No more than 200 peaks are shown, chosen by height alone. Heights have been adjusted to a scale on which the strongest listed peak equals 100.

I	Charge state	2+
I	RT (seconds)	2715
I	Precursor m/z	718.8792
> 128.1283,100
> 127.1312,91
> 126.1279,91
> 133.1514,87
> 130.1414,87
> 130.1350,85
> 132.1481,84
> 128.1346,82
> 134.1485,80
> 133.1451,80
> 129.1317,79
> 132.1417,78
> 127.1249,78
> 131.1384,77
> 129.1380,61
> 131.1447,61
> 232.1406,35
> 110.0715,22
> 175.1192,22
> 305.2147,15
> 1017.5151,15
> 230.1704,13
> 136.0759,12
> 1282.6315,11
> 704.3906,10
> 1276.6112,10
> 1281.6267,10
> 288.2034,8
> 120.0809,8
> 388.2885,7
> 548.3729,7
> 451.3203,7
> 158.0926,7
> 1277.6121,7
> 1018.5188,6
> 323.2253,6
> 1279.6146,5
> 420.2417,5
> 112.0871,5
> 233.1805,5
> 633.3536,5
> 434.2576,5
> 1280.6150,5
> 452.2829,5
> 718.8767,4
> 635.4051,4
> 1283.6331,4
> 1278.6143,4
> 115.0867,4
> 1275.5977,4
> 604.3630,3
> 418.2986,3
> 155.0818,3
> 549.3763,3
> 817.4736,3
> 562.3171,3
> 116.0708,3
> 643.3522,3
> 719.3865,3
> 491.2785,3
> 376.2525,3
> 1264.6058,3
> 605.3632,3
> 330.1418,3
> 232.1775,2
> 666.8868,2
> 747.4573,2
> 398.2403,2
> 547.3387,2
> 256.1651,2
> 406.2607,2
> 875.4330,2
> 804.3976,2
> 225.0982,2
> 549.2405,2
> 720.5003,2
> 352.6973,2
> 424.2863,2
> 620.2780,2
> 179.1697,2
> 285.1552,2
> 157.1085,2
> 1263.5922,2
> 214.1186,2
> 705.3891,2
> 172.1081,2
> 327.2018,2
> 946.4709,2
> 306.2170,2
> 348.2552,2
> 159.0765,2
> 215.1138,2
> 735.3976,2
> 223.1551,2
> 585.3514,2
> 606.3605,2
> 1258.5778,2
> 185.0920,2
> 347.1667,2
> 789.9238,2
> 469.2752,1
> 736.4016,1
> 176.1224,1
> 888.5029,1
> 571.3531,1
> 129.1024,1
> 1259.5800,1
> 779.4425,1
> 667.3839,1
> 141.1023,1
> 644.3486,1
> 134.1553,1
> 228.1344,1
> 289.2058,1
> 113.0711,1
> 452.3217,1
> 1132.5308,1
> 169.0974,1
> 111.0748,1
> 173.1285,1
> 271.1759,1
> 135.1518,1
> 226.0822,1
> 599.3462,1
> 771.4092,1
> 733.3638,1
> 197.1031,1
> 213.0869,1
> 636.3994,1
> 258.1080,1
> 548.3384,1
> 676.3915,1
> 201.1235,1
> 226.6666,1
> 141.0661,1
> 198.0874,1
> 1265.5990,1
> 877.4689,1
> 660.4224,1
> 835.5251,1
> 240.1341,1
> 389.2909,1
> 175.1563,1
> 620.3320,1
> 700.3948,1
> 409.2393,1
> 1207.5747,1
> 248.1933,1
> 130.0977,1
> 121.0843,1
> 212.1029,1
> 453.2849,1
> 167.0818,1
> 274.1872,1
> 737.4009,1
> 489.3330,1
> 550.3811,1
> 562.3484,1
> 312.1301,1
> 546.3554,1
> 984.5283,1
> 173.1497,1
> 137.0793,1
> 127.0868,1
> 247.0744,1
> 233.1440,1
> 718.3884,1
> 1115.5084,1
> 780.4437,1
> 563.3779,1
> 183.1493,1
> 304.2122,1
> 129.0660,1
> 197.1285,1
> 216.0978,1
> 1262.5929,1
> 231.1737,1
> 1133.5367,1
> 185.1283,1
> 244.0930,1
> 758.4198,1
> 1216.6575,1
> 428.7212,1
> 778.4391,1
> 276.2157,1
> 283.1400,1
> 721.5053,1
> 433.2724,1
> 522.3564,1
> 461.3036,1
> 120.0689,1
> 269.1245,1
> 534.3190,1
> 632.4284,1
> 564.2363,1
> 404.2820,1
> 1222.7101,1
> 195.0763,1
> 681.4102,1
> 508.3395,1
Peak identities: 112.0871 = imm R-17; 126.1279 = reporter ion; 127.1249 = reporter ion; 127.1312 = reporter ion; 128.1283 = reporter ion; 128.1346 = reporter ion; 129.1317 = reporter ion; 129.1380 = reporter ion; 130.1350 = reporter ion; 130.1414 = reporter ion; 131.1384 = reporter ion; 131.1447 = reporter ion; 132.1417 = reporter ion; 132.1481 = reporter ion; 133.1451 = reporter ion; 133.1514 = reporter ion; 134.1485 = reporter ion; 134.1553 = reporter ion; 135.1518 = reporter ion; 157.1085 = y1-18; 158.0926 = y1-17; 175.1192 = y1; 176.1224 = y1 isotope; 214.1186 = AAA internal; 215.1138 = y2-17; 232.1406 = y2; 233.1440 = y2 isotope; 256.1651 = AAL internal; 285.1552 = AAAA internal; 305.2147 = whole tag; 306.2170 = whole tag isotope; 327.2018 = AAAL internal; 330.1418 = y3-17; 347.1667 = y3; 420.2417 = b1; 491.2785 = b2; 534.3190 = a3; 549.2405 = y5; 562.3171 = b3; 620.2780 = y6; 633.3536 = b4; 676.3915 = a5; 704.3906 = b5; 705.3891 = b5 isotope; 718.8767 = precursor^2; 733.3638 = y7; 804.3976 = y8; 817.4736 = b6; 875.4330 = y9; 888.5029 = b7; 946.4709 = y10; 1017.5151 = y11; 1018.5188 = y11 isotope
Candidate: [TMTpro]-DAAAALAAMN[Deamidated]GR
Assignment confidence: near certain, 99%
Formula: C53[13C]7H102N16[15N]2O20S
Error: +1.7 ppm
Matched intensity: 81%
Species: Homo sapiens
Precursor neutral mass: 1435.744 Da

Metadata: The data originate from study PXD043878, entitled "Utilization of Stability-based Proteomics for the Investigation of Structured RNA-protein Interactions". This sample is of Homo sapiens origin. Sample conditions: strain: LNCaP; material: nuclear lysate. Digestion was done with trypsin. Acquisition details: instrument Orbitrap Exploris 480, fragmentation HCD.